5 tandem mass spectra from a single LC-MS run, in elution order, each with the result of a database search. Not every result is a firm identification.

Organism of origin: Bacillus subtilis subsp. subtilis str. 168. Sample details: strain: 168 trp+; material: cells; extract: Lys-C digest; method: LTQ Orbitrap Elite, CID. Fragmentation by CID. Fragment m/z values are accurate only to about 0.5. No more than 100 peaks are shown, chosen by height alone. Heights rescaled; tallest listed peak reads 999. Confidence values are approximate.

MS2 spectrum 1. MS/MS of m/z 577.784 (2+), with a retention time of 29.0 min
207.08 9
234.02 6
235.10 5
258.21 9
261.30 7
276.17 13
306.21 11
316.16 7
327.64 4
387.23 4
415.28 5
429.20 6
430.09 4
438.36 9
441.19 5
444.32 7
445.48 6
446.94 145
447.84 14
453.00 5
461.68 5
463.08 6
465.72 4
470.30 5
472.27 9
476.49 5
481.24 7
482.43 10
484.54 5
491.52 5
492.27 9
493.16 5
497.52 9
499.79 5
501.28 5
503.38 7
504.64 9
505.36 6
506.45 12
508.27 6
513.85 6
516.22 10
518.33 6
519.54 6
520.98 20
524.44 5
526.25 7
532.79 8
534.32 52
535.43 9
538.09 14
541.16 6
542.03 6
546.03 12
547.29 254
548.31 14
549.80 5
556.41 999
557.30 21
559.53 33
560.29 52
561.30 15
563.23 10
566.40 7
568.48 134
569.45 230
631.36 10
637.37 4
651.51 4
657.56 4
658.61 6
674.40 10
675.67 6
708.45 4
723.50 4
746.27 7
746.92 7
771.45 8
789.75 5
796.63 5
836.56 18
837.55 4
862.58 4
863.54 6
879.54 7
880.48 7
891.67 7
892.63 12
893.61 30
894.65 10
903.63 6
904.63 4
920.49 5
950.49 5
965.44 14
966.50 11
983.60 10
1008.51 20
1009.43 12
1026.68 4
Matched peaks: y3 = 446.94, y8^2 = 534.32, precursor-18^2 = 568.48, y3 13C = 447.84
Plausible peptides:
- SFMDRAK[Carbamyl]EK (prob. 0.40)
- SFMDRAKEK[Carbamyl] (prob. 0.15)
- [Carbamyl]-SFMDRAKEK (prob. 0.10)
- another sequence or form (prob. 0.35)

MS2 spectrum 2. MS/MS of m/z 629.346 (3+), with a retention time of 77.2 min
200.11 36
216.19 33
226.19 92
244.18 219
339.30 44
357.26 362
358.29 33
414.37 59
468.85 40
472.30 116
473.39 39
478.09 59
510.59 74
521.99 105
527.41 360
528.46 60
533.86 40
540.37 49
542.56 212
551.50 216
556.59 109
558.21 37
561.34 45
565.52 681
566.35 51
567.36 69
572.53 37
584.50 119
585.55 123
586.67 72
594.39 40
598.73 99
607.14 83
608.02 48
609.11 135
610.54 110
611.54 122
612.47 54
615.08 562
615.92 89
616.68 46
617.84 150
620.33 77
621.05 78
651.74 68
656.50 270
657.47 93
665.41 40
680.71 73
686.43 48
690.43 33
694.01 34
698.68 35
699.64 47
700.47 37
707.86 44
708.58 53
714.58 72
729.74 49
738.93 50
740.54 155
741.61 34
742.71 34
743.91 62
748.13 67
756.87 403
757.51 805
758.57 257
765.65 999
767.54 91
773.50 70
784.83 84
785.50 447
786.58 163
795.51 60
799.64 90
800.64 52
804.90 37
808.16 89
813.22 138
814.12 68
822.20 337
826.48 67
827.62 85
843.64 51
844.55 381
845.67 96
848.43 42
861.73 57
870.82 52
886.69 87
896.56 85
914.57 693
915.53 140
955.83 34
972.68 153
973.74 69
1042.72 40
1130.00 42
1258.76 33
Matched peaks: y2 = 244.18, y3 = 357.26, y4 = 472.30, y5 = 585.55, y6 = 656.50, y7 = 785.50, y8 = 914.57, y9 = 1042.72, y9^2 = 521.99, y10^2 = 565.52, y11 = 1258.76, b1 = 200.11, b3 = 414.37, b4 = 527.41, b6 = 757.51, b7 = 844.55, b8 = 972.68, b9^2 = 551.50, b13^2 = 765.65, b14^2 = 822.20, y2-18 = 226.19, y3-18 = 339.30, y7-18 = 767.54, y8-18 = 896.56, y10-18^2 = 556.59, b5-18 = 610.54, b6-17 = 740.54, b7-18 = 826.48, b10-18^2 = 607.14, b14-18^2 = 813.22, y3 13C = 358.29, y4 13C = 473.39, b4 13C = 528.46, y6 13C = 657.47, b6-17 13C = 741.61, b6 13C = 758.57, y7 13C = 786.58, b7 13C = 845.67, y8 13C = 915.53, b8 13C = 973.74
Plausible peptides:
- [Carbamyl]-RTLLTESKEEAIDLPK (prob. 0.80)
- another sequence or form (prob. 0.20)

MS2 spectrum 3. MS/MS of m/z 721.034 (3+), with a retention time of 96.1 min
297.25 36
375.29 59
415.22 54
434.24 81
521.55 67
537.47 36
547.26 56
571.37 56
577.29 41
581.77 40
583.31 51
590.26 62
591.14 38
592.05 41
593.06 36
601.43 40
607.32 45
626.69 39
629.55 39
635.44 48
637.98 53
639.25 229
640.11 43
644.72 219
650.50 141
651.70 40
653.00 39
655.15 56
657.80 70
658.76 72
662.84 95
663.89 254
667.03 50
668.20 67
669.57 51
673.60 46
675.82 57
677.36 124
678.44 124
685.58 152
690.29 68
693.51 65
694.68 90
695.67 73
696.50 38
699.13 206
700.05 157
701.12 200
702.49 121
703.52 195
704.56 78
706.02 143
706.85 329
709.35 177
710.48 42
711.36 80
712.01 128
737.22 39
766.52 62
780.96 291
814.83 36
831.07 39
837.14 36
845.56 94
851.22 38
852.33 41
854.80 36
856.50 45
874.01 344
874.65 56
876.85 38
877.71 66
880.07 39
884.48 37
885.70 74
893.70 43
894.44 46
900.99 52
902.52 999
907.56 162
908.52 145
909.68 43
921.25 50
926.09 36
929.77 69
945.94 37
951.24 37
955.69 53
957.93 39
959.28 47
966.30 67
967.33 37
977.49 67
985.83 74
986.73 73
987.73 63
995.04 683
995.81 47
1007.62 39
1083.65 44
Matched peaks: y4 = 434.24, y8 = 894.44, y11^2 = 639.25, y14^2 = 780.96, y15^2 = 845.56, y16^2 = 874.01, y17^2 = 902.52, y18^3 = 644.72, y19^2 = 995.04, y19^3 = 663.89, b4 = 415.22, b9 = 884.48, b13-18^2 = 706.85
Plausible peptides:
- [Carbamyl]-EGQGGELGINIRYPVTAESK (prob. 0.85)
- another sequence or form (prob. 0.15)

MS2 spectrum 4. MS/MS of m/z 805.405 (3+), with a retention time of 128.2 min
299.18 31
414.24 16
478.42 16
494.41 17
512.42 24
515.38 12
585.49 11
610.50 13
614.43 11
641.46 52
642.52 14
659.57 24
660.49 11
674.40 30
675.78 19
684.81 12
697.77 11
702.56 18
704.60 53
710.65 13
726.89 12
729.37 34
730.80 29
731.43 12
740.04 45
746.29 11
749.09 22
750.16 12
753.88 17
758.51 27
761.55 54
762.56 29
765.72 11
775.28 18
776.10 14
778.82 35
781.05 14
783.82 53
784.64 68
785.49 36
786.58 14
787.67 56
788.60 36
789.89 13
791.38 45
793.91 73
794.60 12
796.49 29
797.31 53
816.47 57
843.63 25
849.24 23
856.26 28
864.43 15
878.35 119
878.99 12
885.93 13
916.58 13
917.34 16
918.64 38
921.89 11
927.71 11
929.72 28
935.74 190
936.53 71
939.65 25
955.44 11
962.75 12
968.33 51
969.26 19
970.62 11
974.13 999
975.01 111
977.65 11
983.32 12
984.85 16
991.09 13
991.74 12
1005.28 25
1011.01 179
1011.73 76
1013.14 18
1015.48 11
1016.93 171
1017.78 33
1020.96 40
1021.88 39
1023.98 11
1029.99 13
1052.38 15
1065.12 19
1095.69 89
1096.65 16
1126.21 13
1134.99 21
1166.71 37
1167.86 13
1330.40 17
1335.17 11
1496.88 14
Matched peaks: none made
Plausible peptides: no reliable match

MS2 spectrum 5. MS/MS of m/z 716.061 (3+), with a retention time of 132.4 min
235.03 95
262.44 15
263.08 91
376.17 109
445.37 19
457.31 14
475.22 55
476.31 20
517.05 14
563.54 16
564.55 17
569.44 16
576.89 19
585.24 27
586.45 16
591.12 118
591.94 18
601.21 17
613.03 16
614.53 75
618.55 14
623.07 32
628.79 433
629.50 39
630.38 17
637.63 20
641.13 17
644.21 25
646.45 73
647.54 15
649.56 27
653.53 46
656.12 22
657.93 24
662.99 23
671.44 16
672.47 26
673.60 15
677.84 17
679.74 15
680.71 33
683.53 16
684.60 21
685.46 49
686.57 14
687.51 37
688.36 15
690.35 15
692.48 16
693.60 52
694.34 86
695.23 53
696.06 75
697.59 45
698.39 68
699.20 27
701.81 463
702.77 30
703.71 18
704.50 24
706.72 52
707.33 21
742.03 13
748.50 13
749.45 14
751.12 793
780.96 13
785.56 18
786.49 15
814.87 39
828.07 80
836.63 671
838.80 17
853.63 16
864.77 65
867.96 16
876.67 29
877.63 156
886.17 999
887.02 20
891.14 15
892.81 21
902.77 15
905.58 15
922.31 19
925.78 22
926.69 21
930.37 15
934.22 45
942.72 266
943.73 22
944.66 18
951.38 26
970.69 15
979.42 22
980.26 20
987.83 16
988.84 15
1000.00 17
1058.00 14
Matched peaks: y6 = 687.51, y11^2 = 628.79, y13^2 = 751.12, y14^2 = 836.63, y15^2 = 886.17, y15^3 = 591.12, y16^2 = 942.72, b2 = 263.08, b3 = 376.17, b4 = 475.22, b5 = 646.45, y12-17^2 = 694.34, a2 = 235.03, b4 13C = 476.31, b5 13C = 647.54, y6 13C = 688.36
Plausible peptides:
- DFIVK[Carbamyl]PFQADRVLEAINK (prob. 0.90)